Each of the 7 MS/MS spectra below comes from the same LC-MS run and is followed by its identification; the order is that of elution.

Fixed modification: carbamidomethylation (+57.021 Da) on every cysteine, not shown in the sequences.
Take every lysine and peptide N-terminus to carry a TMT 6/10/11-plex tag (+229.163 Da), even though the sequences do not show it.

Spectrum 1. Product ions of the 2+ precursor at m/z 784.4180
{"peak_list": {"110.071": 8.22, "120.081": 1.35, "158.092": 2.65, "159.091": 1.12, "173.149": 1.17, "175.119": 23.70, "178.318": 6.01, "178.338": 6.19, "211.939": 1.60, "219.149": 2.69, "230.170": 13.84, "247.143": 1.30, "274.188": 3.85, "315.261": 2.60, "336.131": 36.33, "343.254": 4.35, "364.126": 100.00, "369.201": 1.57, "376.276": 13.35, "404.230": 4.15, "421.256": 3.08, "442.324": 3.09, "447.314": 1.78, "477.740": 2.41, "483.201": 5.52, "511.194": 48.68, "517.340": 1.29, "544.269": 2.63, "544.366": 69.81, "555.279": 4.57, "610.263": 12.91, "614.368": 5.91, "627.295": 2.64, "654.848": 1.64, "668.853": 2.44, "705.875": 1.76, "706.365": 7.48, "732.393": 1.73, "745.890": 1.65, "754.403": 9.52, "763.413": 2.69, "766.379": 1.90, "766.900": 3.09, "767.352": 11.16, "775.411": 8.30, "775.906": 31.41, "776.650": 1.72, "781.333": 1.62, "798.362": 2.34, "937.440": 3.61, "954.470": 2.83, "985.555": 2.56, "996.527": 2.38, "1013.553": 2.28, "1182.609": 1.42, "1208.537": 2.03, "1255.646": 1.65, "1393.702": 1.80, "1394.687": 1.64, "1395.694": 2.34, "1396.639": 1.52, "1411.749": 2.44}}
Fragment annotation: 175.119: y1 +R, 369.201: y3 +HG, 555.279: y4 +W, 798.362: y6 +NE, 954.470: y7 +R, 477.740: y7²⁺, 343.254: b1 +L, 442.324: b2 +V, 614.368: b4 +GD, 1013.553: b7 +RNE, 668.853: b9²⁺ +WH, 1393.702: b10 +G, 158.092: y1-NH3, 781.333: y6-NH3, 937.440: y7-NH3, 1208.537: y10-NH3, 996.527: b7-NH3, 1182.609: b8-NH3, 315.261: a1, 775.411: precursor-H2O²⁺, 775.906: precursor-NH3²⁺, 110.071: H immonium, 159.091: W immonium, 230.170: whole tag
Assignment: LVGDRNEWHGR
Confidence: confident

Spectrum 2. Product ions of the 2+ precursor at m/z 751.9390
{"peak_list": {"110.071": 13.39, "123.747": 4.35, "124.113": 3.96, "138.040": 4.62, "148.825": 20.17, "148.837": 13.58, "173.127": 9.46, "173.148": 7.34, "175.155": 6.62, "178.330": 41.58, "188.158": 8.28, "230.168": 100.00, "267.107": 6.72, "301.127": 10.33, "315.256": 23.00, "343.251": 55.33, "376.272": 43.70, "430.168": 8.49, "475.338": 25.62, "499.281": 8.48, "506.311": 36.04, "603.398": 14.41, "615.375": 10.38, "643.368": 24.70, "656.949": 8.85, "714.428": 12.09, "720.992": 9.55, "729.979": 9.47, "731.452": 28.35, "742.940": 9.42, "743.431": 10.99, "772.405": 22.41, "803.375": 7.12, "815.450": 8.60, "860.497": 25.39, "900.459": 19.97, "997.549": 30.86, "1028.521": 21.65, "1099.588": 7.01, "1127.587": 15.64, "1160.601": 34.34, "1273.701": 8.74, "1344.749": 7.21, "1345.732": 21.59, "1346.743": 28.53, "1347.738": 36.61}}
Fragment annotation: 376.272: y1 +K, 475.338: y2 +V, 603.398: y3 +Q, 731.452: y4 +Q, 860.497: y5 +E, 997.549: y6 +H, 499.281: y6²⁺, 1160.601: y7 +Y, 343.251: b1 +I, 506.311: b2 +Y, 643.368: b3 +H, 772.405: b4 +E, 900.459: b5 +Q, 1028.521: b6 +Q, 1127.587: b7 +V, 714.428: y4-NH3, 315.256: a1, 615.375: a3, 742.940: precursor-H2O²⁺, 743.431: precursor-NH3²⁺, 267.107: int(HE), 301.127: int(YH), 430.168: int(YHE), 110.071: H immonium, 230.168: whole tag
Assignment: IYHEQQVK
Confidence: confident

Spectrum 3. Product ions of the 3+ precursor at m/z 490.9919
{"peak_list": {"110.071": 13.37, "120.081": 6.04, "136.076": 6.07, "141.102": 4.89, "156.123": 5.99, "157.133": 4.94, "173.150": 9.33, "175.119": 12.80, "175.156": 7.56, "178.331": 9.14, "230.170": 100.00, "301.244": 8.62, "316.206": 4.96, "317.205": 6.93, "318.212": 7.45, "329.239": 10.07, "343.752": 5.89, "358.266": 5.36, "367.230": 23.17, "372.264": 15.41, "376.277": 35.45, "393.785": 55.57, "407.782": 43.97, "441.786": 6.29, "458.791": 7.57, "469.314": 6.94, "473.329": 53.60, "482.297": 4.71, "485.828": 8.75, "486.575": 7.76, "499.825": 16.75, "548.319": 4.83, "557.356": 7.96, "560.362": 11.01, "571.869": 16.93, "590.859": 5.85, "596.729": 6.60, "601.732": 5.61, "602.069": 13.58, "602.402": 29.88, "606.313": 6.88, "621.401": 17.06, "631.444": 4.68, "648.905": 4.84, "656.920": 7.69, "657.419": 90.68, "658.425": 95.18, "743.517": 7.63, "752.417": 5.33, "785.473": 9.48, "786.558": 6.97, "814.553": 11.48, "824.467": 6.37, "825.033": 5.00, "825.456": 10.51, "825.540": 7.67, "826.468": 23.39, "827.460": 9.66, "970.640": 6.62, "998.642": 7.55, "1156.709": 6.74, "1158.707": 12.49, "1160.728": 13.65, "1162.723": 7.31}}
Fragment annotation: 376.277: y1 +K, 473.329: y2 +P, 560.362: y3 +S, 657.419: y4 +P, 785.473: y6 +GA, 571.869: y7²⁺ +K, 329.239: b1 +V, 343.752: b2²⁺ +K, 743.517: b3 +G, 372.264: b3²⁺, 814.553: b4 +A, 407.782: b4²⁺, 998.642: b6 +PS, 499.825: b6²⁺, 358.266: y1-H2O, 301.244: a1, 786.558: a4, 230.170: whole tag
Assignment: VKGAPSPK
Confidence: confident

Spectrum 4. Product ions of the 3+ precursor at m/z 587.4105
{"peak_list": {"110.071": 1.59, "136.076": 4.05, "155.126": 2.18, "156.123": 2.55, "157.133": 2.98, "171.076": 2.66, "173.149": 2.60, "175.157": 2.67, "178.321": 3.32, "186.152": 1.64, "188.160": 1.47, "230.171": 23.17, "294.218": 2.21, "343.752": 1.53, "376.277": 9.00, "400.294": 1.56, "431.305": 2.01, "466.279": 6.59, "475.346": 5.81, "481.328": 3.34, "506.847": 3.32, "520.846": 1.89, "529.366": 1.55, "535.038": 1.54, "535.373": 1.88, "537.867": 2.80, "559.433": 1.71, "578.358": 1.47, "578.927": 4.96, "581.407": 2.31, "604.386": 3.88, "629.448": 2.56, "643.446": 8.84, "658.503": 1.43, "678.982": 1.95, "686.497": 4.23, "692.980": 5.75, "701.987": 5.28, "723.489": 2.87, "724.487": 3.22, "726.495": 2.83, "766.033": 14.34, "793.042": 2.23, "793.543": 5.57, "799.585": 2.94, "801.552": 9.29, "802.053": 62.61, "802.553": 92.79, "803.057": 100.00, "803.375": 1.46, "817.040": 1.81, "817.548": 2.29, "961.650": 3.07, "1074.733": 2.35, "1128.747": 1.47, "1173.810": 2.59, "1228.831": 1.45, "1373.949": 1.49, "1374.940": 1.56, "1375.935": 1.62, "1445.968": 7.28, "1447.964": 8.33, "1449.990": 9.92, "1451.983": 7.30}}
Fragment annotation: 376.277: y1 +K, 475.346: y2 +V, 604.386: y3 +E, 961.650: y4 +K, 481.328: y4²⁺, 1074.733: y5 +I, 537.867: y5²⁺, 1173.810: y6 +V, 294.218: b1²⁺ +K, 686.497: b2 +V, 343.752: b2²⁺, 799.585: b3 +I, 400.294: b3²⁺, 578.927: b4²⁺ +K, 643.446: b5²⁺ +E, 692.980: b6²⁺ +V, 559.433: a1, 658.503: a2, 581.407: precursor-H2O³⁺, 230.171: whole tag
Assignment: KVIKEVK
Confidence: probable

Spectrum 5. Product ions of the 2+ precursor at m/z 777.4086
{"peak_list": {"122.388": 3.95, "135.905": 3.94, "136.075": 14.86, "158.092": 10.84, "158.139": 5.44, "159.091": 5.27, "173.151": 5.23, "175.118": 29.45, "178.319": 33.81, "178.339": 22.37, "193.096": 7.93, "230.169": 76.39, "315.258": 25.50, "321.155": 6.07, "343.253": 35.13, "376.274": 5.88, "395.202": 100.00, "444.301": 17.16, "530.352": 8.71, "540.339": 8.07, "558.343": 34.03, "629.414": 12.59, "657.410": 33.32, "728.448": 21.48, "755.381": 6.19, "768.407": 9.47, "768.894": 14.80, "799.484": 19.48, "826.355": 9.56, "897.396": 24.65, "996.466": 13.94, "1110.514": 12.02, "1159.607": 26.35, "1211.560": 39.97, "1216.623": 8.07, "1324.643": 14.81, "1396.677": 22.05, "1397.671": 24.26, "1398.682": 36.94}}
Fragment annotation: 175.118: y1 +R, 395.202: y3 +GY, 897.396: y9, 996.466: y10 +V, 1110.514: y11 +N, 1211.560: y12 +T, 343.253: b1 +L, 444.301: b2 +T, 558.343: b3 +N, 657.410: b4 +V, 728.448: b5 +A, 799.484: b6 +A, 1159.607: b10, 1216.623: b11 +G, 158.092: y1-NH3, 321.155: y2-NH3, 315.258: a1, 530.352: a3, 629.414: a4, 768.407: precursor-H2O²⁺, 768.894: precursor-NH3²⁺, 136.075: Y immonium, 230.169: whole tag
Assignment: LTNVAATSGDGYR
Confidence: confident

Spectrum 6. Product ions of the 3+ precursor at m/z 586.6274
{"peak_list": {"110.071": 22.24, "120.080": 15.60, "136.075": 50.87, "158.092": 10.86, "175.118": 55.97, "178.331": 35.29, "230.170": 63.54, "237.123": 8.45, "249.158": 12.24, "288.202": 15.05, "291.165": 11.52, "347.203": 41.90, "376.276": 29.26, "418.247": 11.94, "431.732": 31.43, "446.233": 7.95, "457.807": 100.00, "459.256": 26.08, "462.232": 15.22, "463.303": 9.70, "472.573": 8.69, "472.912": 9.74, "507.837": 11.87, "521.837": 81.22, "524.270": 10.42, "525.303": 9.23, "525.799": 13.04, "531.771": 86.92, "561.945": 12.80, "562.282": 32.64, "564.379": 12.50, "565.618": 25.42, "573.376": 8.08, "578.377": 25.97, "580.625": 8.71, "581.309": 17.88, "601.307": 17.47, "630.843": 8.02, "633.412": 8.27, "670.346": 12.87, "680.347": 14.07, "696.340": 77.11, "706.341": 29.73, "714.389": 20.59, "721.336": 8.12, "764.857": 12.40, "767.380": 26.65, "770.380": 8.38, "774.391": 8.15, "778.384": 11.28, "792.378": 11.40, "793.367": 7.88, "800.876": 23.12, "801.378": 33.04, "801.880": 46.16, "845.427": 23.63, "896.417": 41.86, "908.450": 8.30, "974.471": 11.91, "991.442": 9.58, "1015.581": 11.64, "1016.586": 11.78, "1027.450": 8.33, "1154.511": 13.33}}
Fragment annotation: 175.118: y1 +R, 347.203: y3 +AT, 462.232: y4 +D, 431.732: y7²⁺ +MLR, 531.771: y9²⁺ +AE, 721.336: y12²⁺ +TYD, 418.247: b2 +ST, 581.309: b3 +Y, 696.340: b4 +D, 767.380: b5 +A, 896.417: b6 +E, 1027.450: b7 +M, 706.341: b10²⁺ +LRD, 792.378: b12²⁺ +AT, 158.092: y1-NH3, 601.307: y5-NH3, 714.389: y6-NH3, 845.427: y7-NH3, 974.471: y8-NH3, 580.625: precursor-H2O³⁺, 136.075: Y immonium, 230.170: whole tag
Assignment: STYDAEMLRDATR
Confidence: confident

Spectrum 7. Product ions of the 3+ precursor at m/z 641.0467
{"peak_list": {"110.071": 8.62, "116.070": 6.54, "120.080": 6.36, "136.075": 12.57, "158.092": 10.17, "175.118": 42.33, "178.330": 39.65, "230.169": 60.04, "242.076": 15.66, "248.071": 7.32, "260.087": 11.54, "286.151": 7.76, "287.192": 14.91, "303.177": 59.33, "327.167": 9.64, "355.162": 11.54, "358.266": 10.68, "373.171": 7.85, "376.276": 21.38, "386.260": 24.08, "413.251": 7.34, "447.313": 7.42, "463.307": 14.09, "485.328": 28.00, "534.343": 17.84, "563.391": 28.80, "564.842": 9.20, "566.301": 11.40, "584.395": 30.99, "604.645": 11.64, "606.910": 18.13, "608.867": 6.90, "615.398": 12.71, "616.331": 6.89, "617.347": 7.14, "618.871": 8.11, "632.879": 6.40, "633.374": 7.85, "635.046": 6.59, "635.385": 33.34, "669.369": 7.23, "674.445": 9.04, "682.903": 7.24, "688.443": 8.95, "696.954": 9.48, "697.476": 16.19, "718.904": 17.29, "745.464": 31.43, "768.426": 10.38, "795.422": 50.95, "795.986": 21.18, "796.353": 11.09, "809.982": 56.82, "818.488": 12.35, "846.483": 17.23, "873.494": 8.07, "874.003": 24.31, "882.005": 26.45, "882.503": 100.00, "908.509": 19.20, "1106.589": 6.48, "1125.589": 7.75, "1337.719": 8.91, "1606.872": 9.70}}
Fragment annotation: 175.118: y1 +R, 303.177: y2 +Q, 355.162: y5²⁺ +YNE, 796.353: y6 +S, 1337.719: y9 +LAK, 669.369: y9²⁺, 718.904: y10²⁺ +V, 768.426: y11²⁺ +V, 287.192: b1 +G, 386.260: b2 +V, 485.328: b3 +V, 584.395: b4 +V, 697.476: b5 +L, 563.391: b7²⁺ +AK, 606.910: b8²⁺ +S, 688.443: b9²⁺ +Y, 745.464: b10²⁺ +N, 809.982: b11²⁺ +E, 874.003: b12²⁺ +Q, 158.092: y1-NH3, 286.151: y2-NH3, 358.266: a2, 635.046: precursor-H2O³⁺, 136.075: Y immonium, 230.169: whole tag
Assignment: GVVVLAKSYNEQR
Confidence: confident

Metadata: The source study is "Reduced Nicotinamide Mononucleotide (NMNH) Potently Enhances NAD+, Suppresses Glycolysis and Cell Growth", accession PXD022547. The analysed material came from Homo sapiens. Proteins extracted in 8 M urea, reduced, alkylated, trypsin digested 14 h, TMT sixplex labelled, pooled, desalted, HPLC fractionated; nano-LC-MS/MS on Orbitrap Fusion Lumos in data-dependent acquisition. The protein sample was treated with trypsin for digestion. The peptide ions were fragmented by HCD; the mass spectrometer was Orbitrap Fusion Lumos.